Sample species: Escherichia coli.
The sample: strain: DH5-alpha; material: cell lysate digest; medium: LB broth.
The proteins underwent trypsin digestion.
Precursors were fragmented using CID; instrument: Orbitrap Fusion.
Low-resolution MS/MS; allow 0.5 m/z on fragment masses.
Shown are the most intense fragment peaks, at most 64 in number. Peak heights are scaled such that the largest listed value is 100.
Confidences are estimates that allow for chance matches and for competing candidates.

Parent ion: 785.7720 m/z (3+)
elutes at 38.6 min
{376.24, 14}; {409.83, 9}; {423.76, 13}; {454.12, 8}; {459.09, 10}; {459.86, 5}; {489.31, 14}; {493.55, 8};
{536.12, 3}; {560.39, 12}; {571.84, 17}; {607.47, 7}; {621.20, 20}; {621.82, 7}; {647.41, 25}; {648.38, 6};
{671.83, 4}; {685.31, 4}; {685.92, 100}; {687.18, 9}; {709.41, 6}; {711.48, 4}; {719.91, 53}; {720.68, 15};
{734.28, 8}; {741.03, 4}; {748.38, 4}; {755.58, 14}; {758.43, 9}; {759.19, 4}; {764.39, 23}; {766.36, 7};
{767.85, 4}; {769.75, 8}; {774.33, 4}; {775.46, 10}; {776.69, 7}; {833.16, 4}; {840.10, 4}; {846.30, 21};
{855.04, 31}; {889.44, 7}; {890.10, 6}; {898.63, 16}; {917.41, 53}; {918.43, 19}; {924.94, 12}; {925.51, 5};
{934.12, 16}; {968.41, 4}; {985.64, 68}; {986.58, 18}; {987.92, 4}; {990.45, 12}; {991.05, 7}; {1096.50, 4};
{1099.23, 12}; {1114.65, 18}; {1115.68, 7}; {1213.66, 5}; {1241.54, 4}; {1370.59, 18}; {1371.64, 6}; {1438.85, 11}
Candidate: (+229.16)-TFC(+57.02)AHAPGAVEPLQSAIK(+229.16)
Assignment confidence: confident, 99%
Close rivals: nothing close
Modified residues: a TMT 6/10/11-plex tag on the N-terminus, carbamidomethylation on C3 and a TMT 6/10/11-plex tag on K18
Chemical formula: C100[13C]8H173N25[15N]2O29S
Monoisotopic mass: 2354.2822 Da
Precursor mass error: +5.1 ppm
Cleavages seen: 13 of 17
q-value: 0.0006
Measured neutral mass: 2354.294 Da
Order not fixed by the main ion series: T1-A4, G8-A9
Peak annotations: 376.24 is y1, 489.31 is y2, 560.39 is y3, 647.41 is y4, 775.46 is y5, 985.64 is y7, 493.55 is y7^2+, 1114.65 is y8, 1213.66 is y9, 607.47 is y9^2+, 671.83 is y11^2+, 1438.85 is y12, 719.91 is y12^2+, 755.58 is y13^2+, 709.41 is b4, 846.30 is b5, 423.76 is b5^2+, 917.41 is b6, 459.09 is b6^2+, 571.84 is b9^2+, 1241.54 is b10, 621.82 is b10^2+, 1370.59 is b11, 685.92 is b11^2+, 734.28 is b12^2+, 855.04 is b14^2+, 898.63 is b15^2+, 934.12 is b16^2+, 990.45 is b17^2+, 758.43 is y5-NH3, 924.94 is b16-H2O^2+, 648.38 is y4 M+1, 918.43 is b6 M+1, 986.58 is y7 M+1, 1115.68 is y8 M+1, 1371.64 is b11 M+1